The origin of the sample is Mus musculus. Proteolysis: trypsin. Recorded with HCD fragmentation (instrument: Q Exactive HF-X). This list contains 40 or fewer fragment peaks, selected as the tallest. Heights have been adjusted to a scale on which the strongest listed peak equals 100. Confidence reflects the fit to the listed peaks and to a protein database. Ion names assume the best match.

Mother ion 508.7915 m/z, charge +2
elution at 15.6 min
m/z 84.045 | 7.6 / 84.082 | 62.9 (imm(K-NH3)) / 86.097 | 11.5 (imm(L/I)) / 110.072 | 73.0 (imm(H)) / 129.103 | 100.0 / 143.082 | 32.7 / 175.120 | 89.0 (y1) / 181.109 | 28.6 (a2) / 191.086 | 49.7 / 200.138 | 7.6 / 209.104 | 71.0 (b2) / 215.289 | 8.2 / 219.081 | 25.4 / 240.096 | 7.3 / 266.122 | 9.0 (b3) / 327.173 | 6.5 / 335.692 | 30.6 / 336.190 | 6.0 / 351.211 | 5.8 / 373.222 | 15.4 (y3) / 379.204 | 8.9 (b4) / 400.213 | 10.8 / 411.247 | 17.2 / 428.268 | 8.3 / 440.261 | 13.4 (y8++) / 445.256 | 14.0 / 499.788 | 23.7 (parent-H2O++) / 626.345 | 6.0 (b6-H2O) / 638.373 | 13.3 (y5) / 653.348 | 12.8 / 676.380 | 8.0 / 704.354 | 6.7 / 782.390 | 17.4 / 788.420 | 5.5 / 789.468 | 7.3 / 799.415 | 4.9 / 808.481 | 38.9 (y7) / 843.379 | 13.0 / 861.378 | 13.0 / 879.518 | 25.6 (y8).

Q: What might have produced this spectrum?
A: HAGIKHPTR [99%]

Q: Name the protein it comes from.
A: Developmental pluripotency-associated protein 2 (Dppa2, Q9CWH0), residues 63 to 71.